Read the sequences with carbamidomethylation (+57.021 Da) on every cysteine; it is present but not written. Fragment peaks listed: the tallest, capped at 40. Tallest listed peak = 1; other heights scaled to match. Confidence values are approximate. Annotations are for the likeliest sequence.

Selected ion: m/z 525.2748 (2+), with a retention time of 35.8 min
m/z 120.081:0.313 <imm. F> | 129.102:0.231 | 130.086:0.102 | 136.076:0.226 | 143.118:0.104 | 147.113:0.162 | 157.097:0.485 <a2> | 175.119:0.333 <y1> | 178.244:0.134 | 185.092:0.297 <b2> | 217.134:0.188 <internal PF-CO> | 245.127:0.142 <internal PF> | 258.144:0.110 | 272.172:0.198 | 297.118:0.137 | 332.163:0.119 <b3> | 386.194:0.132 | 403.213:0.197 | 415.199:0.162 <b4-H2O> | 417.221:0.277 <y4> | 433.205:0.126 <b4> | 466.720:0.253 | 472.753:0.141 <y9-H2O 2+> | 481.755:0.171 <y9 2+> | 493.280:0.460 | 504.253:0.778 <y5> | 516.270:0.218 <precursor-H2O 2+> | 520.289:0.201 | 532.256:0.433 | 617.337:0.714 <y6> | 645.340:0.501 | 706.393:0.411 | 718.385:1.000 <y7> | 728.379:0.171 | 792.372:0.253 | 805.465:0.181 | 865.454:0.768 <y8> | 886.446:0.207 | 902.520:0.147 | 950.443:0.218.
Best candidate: SPFTLSGGQR
Conf.: 99%
Modified residues: none
Molecular formula: C45H72N14O15
Calculated monoisotopic mass: 1048.5302 Da
Error: +4.7 ppm
Intensity explained: 55%
Bond coverage: 7 of 9
Precursor neutral mass: 1048.535 Da
Order not shown by the fragments: G7-Q9
Probable second peptide in the scan: VGTM[Oxidation]IEMPR [z=2] - b3 258.144, y2 272.172, y3 403.213, y4 532.256, y5 645.340, y6 792.372, y8 950.443

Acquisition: The sample under study is from Moorella thermoacetica ATCC 39073. Sample details: strain: ATCC 39073. Protease for the digest: trypsin. The mass spectrometer used was Orbitrap Fusion Lumos, with HCD as the fragmentation method.